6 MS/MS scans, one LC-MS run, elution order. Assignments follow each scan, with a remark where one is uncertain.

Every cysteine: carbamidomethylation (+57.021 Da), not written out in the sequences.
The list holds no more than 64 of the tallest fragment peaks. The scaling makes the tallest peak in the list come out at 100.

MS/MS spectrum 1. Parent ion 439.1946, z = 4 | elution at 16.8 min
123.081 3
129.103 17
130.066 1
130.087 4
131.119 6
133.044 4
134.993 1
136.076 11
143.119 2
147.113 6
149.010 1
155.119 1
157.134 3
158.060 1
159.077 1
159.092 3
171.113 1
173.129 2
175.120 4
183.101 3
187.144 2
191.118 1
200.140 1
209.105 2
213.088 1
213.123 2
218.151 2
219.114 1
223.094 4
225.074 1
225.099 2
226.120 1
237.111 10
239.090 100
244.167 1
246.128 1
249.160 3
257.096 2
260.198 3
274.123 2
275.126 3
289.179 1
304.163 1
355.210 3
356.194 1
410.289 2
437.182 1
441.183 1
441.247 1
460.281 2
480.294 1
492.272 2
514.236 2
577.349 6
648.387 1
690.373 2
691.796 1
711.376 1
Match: ICPN[Deamidated]SHCQFDHHAK selected as M+2
Certainty: low, 50%
Also possible: ICPNSHCQ[Deamidated]FDHHAK selected as M+2 (very low, 15%); ICPNSHCQFDHHAK selected as M+3 (very low, 5%); something unlisted (very low, 30%)
Matched peaks (best match): 129.103 = y1-H2O; 130.087 = y1-NH3; 133.044 = C(cam) immonium; 147.113 = y1; 200.140 = y2-H2O; 218.151 = y2; 246.128 = a2; 274.123 = b2; 355.210 = y3; 492.272 = y4

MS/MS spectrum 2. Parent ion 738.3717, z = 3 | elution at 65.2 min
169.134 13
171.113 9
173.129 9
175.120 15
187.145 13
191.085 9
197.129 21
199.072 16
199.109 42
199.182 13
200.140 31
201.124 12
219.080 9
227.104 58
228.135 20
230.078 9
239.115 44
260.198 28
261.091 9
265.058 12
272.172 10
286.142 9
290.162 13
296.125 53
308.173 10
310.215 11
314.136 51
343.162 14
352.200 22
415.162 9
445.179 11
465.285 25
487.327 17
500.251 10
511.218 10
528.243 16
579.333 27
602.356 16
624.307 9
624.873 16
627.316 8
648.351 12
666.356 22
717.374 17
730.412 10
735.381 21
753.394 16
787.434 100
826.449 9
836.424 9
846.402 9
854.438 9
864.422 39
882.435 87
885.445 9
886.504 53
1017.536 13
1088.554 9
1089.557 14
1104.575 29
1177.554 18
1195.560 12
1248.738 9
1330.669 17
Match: HTILNSSEPESMVGQDNIIK selected as M+1
Certainty: very high, 99%
Intensity explained: 74% | Backbone bonds with an ion: 16 of 19 | Source protein: Heptaheme protein (KsCSTR_28150, Q1Q0T8)
Matched peaks: 187.145 = y3^2+; 191.085 = internal SM-CO; 199.109 = internal EP-CO; 200.140 = internal LN-CO; 219.080 = internal SM; 227.104 = internal EP; 228.135 = internal LN; 230.078 = internal DN; 239.115 = b2; 260.198 = y2; 296.125 = internal SEP-H2O; 314.136 = internal SEP; 343.162 = internal DNI; 352.200 = b3; 415.162 = internal GQDN; 445.179 = internal PESM; 465.285 = b4; 487.327 = y4; 579.333 = b5; 602.356 = y5; 648.351 = b6-H2O; 666.356 = b6; 730.412 = y6; 735.381 = b7-H2O; 753.394 = b7; 787.434 = y7; 854.438 = a8; 864.422 = b8-H2O; 882.435 = b8; 886.504 = y8; 1017.536 = y9; 1104.575 = y10; 1177.554 = b11-H2O; 1195.560 = b11; 1330.669 = y12

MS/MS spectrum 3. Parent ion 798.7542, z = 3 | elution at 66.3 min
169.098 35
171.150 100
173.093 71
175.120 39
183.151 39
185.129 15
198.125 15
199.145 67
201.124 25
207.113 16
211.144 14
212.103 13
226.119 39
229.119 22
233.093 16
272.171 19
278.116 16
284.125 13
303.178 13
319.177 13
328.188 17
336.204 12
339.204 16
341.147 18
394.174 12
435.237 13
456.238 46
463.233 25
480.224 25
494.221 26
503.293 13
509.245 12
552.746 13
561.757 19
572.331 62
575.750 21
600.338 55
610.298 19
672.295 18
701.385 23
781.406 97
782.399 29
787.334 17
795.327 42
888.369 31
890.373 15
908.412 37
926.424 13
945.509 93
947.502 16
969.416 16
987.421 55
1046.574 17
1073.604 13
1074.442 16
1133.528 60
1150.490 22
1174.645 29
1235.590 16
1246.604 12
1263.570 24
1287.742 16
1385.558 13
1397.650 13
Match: VVEATGSGANGYITKPFTPDQLK selected as M+1
Certainty: high, 90%
Intensity explained: 25% | Backbone bonds with an ion: 8 of 22 | Source protein: Chemotaxis protein CheY-like protein (cheY, Q1PXM5)
Matched peaks: 171.150 = a2; 199.145 = b2; 328.188 = b3; 341.147 = internal PDQ; 600.338 = y5; 701.385 = y6; 926.424 = b11-NH3; 945.509 = y8; 1073.604 = y9; 1174.645 = y10; 1287.742 = y11

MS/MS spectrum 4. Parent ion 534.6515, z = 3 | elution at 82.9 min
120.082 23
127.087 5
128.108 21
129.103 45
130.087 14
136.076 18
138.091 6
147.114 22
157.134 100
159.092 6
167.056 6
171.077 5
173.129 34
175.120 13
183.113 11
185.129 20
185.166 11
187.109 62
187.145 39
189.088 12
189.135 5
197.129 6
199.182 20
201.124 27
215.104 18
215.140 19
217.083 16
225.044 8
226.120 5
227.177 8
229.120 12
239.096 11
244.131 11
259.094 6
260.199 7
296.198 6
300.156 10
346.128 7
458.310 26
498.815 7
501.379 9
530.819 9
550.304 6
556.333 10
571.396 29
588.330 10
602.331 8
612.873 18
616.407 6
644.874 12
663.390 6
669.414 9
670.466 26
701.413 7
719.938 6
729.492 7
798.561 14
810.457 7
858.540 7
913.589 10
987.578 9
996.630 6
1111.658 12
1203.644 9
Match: VTILDM[Oxidation]DKVLGLVR[Methyl]
Certainty: moderate, 75%
Also possible: something unlisted (very low, 25%)
Matched peaks: 173.129 = a2; 183.113 = b2-H2O; 189.135 = y1; 201.124 = b2; 296.198 = b3-H2O; 458.310 = y4; 498.815 = y9-CH4SO^2+; 530.819 = y9^2+; 556.333 = y10-CH4SO^2+; 571.396 = y5; 588.330 = y10^2+; 612.873 = y11-CH4SO^2+; 644.874 = y11^2+; 669.414 = y12-CH4SO^2+; 670.466 = y6; 701.413 = y12^2+; 798.561 = y7; 913.589 = y8; 996.630 = y9-CH4SO; 1111.658 = y10-CH4SO

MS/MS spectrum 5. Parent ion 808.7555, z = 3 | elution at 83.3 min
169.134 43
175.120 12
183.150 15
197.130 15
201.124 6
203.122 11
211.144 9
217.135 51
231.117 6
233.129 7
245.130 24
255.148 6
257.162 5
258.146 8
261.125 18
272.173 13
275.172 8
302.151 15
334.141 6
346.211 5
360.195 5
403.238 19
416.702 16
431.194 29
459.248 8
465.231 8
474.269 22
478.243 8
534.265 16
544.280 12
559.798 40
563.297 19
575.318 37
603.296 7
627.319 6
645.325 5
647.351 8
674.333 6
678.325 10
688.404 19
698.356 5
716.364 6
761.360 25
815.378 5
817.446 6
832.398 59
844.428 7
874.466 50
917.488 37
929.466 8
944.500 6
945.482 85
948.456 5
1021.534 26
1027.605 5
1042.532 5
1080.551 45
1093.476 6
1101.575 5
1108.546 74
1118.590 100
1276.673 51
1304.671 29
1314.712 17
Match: SAYRGPEAIYPVPFGEITAGAQK selected as M+2
Certainty: very high, 99%
Intensity explained: 82% | Backbone bonds with an ion: 15 of 22 | Source protein: Glutamate synthase (NADPH) large chain (KsCSTR_11170, Q1PYI0)
Matched peaks: 169.134 = internal PV-CO; 197.130 = internal PV; 217.135 = internal PF-CO; 233.129 = internal YP-CO; 245.130 = internal PF; 257.162 = y2-H2O; 258.146 = y2-NH3; 261.125 = internal YP; 275.172 = y2; 302.151 = internal PFG; 334.141 = internal FGE; 346.211 = y3; 360.195 = internal YPV; 416.702 = b8^2+; 431.194 = internal PFGE; 474.269 = y5; 478.243 = b4; 544.280 = internal PFGEI; 559.798 = y11^2+; 575.318 = y6; 627.319 = internal PVPFGE; 645.325 = internal PFGEIT; 688.404 = y7; 761.360 = b7; 815.378 = b8-NH3; 817.446 = y8; 832.398 = b8; 874.466 = y9; 917.488 = a9; 944.500 = y18^2+; 945.482 = b9; 1021.534 = y10; 1080.551 = a10; 1108.546 = b10; 1118.590 = y11; 1276.673 = a12; 1304.671 = b12; 1314.712 = y13

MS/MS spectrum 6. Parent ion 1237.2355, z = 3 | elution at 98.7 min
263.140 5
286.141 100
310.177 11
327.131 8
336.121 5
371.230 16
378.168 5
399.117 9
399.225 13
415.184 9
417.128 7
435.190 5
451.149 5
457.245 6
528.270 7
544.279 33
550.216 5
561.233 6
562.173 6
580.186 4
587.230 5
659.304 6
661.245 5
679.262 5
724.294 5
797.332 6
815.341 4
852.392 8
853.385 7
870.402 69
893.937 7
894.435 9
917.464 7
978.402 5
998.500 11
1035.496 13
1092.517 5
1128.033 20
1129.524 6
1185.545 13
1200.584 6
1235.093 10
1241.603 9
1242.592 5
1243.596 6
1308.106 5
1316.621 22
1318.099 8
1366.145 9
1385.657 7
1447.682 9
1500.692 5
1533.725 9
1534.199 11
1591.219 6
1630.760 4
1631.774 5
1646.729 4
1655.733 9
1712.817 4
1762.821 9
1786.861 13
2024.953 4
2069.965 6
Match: DLGIEDGDYVYVDANPADRPYEGWKPNDSFYK selected as M+1
Certainty: very high, 99%
Intensity explained: 83% | Backbone bonds with an ion: 21 of 31 | Source protein: Nitrite oxidoreductase subunit A (narG, Q1PZD8)
Matched peaks: 263.140 = internal YV; 286.141 = b3; 310.177 = y2; 327.131 = internal PND; 336.121 = internal GDY; 371.230 = a4; 378.168 = y6-H2O^2+; 399.225 = b4; 415.184 = internal GIED; 417.128 = internal EDGD; 435.190 = internal GDYV; 451.149 = internal DGDY; 457.245 = y3; 528.270 = b5; 544.279 = y4; 561.233 = internal PNDSF; 659.304 = y5; 724.294 = internal PNDSFY; 797.332 = b8-H2O; 815.341 = b8; 852.392 = y7-H2O; 853.385 = y7-NH3; 870.402 = y7; 893.937 = y14^2+; 894.435 = y14^2+ 13C; 978.402 = b9; 998.500 = y8; 1035.496 = y17^2+; 1092.517 = y18^2+; 1128.033 = y19^2+; 1185.545 = y20^2+; 1235.093 = y21^2+; 1241.603 = y10; 1308.106 = y22-NH3^2+; 1316.621 = y22^2+; 1366.145 = y23^2+; 1447.682 = y24^2+; 1533.725 = y12; 1591.219 = y27^2+; 1630.760 = y13; 1631.774 = y13 13C; 1646.729 = y28-H2O^2+; 1655.733 = y28^2+; 1786.861 = y14; 2069.965 = y17

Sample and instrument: The study's record names Candidatus Kuenenia stuttgartensis and Candidatus Brocadia sapporoensis. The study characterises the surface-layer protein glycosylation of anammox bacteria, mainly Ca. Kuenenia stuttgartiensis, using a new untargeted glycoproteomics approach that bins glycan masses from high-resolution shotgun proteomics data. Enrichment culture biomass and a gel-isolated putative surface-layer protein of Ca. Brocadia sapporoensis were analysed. Sample conditions: material: enrichment culture biomass. For digestion, trypsin was used. Spectra from Q Exactive, fragmentation method HCD.